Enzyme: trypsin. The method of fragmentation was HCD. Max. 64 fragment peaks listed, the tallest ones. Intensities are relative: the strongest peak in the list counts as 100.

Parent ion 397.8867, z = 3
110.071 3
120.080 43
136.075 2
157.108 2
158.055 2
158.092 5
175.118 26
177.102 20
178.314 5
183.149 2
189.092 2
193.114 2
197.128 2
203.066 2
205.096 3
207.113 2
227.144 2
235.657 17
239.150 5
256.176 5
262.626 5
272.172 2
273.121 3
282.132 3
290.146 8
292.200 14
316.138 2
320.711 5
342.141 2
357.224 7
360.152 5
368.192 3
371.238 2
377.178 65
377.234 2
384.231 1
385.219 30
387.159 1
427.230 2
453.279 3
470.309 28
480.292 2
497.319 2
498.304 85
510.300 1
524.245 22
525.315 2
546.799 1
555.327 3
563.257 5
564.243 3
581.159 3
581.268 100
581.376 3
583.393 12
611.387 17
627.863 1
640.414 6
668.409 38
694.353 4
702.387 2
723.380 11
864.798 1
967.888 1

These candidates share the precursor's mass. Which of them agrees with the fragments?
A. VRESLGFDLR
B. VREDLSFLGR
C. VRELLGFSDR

Pick C, VRELLGFSDR. Matching b and y ions: 5 for A, 5 for B and 14 for C.

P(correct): 99%
Interpreted peaks: 120.080 is b2-NH3^2+, 157.108 is y1-H2O, 158.092 is y1-NH3, 175.118 is y1, 177.102 is internal-GF-CO, 189.092 is y3^2+, 193.114 is b3^2+, 203.066 is internal-SD, 205.096 is internal-GF, 239.150 is b2-NH3, 256.176 is b2, 262.626 is y4^2+, 273.121 is y2-NH3, 282.132 is y5-H2O^2+, 290.146 is y2, 357.224 is a3, 360.152 is y3-NH3, 368.192 is b3-NH3, 377.178 is y3, 385.219 is b3, 470.309 is a4, 480.292 is b4-H2O, 498.304 is b4, 524.245 is y4, 563.257 is y5-H2O, 564.243 is y5-NH3, 581.268 is y5, 583.393 is a5, 611.387 is b5, 640.414 is a6, 668.409 is b6, 694.353 is y6